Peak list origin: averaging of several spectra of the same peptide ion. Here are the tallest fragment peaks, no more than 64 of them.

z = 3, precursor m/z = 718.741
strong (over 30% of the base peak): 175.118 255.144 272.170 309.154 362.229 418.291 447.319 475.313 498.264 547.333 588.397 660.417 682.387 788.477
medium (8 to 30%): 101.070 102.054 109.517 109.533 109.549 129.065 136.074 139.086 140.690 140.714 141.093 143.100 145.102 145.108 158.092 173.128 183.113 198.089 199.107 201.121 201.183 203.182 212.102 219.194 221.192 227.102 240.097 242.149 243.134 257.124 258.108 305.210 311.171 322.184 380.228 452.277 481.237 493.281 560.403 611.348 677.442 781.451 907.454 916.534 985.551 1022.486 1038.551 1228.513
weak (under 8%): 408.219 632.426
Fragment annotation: y1 175.118; y2 272.170; y4 498.264; y5 611.348; y6 682.387; y7 781.451; y9 1038.551; b1 418.291; b2 547.333; b3 660.417; b4 788.477; b5 916.534; y1-NH3 158.092; y2-NH3 255.144; y4-NH3 481.237; b6-H2O 985.551; a3 632.426; internal-SL-CO 173.128; internal-SL-H2O 183.113; internal-PE-CO 199.107; internal-SL 201.121; internal-PE 227.102; internal-EQ-H2O 240.097; internal-LQ 242.149; internal-EL 243.134; internal-QQ 257.124; internal-EQ 258.108; imm. Q 101.070; imm. E 102.054; whole tag 305.210
Possible identities:
#1 [iTRAQ8plex]-LELQQSLEQVALPEPR [99%]
Molecular formula: C88[13C]7H160N25[15N]O30 | Theoretical neutral mass: 2153.1999 Da | Intensity explained: 54% | Order taken from the database: S6-L7, E8-Q9, P13-E14

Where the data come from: Material from Arabidopsis thaliana was analysed. Precursor fragmentation: HCD.